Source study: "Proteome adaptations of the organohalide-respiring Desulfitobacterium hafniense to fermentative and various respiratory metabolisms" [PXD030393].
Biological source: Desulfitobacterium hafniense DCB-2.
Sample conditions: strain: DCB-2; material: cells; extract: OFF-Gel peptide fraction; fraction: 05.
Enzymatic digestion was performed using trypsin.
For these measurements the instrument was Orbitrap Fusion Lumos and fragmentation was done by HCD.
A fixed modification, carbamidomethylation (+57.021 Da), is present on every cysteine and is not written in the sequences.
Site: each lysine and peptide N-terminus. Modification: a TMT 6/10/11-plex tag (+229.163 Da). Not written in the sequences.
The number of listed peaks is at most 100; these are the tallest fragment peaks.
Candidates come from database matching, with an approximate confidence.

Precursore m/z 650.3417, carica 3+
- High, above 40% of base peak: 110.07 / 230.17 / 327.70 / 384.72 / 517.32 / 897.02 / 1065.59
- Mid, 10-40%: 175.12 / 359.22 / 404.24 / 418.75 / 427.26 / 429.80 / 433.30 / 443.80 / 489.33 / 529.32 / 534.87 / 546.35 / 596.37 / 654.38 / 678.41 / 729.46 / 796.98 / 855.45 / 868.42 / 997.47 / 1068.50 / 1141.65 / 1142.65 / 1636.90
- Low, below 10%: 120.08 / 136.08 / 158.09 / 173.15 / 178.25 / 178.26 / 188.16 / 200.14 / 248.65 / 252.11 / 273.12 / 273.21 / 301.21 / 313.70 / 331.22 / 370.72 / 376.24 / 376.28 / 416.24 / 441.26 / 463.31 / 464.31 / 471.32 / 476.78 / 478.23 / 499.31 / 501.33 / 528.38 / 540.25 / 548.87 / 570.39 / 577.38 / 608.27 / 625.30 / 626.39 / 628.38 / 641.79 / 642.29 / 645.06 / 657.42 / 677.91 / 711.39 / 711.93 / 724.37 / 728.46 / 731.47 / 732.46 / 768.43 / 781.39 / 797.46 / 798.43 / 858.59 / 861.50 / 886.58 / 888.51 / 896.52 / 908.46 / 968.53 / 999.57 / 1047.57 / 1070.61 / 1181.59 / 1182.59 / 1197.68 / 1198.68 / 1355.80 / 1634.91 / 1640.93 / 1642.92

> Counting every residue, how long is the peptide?
Length: 16 residues.

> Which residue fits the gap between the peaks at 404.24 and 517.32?
The spacing comes out at 113.08. That corresponds to leucine or isoleucine (L/I), residue mass 113.08.

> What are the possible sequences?
SSLHNIAESGVFSTDR (0.99)

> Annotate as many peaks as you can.
175.12,y1
478.23,y4
625.30,y5
724.37,y6
781.39,y7
868.42,y8
997.47,y9
1068.50,y10
1181.59,y11
404.24,b2
517.32,b3
654.38,b4
327.70,b4^2+
768.43,b5
384.72,b5^2+
441.26,b6^2+
476.78,b7^2+
158.09,y1-NH3
273.12,y2-NH3
608.27,y5-NH3
499.31,b3-H2O
376.24,a2
489.33,a3
626.39,a4
252.11,int(HN)
110.07,Imm-H
120.08,Imm-F
230.17,whole tag
1182.59,y11 isotope
Probable second peptide in the scan: EGLKPLGSDYGK [z=3] - y1 376.28, b2 416.24, y2 433.30, b3 529.32, y3 596.37, y4 711.39, y5 798.43, y6 855.45, b4 886.58, y7 968.53, y8 1065.59, b9 1355.80